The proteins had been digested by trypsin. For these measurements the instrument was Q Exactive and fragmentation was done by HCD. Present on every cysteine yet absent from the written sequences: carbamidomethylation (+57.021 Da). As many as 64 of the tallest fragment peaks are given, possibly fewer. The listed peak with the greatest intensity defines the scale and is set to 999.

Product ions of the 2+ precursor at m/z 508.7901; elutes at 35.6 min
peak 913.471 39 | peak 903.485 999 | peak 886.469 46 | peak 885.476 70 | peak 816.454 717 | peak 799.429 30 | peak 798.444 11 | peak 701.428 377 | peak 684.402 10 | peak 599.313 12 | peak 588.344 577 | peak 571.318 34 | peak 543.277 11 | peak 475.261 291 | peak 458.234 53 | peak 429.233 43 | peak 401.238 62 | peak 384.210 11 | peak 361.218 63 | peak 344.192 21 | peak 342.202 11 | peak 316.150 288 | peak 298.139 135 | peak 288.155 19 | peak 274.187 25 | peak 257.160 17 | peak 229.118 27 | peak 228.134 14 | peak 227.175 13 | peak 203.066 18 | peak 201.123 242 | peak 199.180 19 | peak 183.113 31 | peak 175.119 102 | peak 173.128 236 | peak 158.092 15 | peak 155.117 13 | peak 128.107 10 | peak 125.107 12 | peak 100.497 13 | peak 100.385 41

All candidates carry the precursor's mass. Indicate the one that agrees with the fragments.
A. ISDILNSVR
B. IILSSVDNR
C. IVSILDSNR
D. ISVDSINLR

A, namely ISDILNSVR. The matched b and y ions number 11 for A, 3 for B, 2 for C and 4 for D.

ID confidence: 99%
Assigned peaks:
m/z 903.49: y8
m/z 816.45: y7
m/z 588.34: y5
m/z 701.43: y6
m/z 475.26: y4
m/z 316.15: b3
m/z 201.12: b2
m/z 173.13: a2
m/z 298.14: b3-H2O
m/z 175.12: y1
m/z 885.48: y8-H2O
m/z 361.22: y3
m/z 401.24: a4
m/z 458.23: y4-NH3
m/z 886.47: y8-NH3
m/z 429.23: b4
m/z 571.32: y5-NH3
m/z 183.11: b2-H2O
m/z 799.43: y7-NH3
m/z 229.12: internal-DI
m/z 274.19: y2
m/z 344.19: y3-NH3
m/z 288.16: a3
m/z 199.18: internal-IL-CO
m/z 203.07: internal-SD
m/z 257.16: y2-NH3
m/z 158.09: y1-NH3
m/z 228.13: internal-LN
m/z 227.18: internal-IL
m/z 798.44: y7-H2O
m/z 342.20: internal-DIL
m/z 684.40: y6-NH3